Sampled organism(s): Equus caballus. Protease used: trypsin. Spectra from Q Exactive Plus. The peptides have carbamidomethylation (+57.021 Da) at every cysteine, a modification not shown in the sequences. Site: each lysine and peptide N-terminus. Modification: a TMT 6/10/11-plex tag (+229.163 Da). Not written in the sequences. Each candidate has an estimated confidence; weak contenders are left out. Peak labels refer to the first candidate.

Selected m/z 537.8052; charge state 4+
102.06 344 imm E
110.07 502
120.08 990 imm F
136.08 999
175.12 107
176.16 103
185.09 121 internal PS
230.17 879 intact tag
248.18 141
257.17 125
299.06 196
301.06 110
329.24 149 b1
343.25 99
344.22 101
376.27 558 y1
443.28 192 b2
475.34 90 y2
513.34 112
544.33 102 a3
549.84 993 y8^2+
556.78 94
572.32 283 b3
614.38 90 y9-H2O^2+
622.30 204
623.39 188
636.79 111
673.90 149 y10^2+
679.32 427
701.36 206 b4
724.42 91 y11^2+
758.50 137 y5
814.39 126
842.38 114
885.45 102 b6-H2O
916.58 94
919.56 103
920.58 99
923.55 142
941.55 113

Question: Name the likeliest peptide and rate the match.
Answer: VNEETTFPSRPSVVK
How sure: 99%

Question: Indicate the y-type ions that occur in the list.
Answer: y1, y2, y5, y8, y10 and y11.

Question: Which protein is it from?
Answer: Polymeric immunoglobulin receptor (PIGR, A0A9L0T780), residues 445 to 459.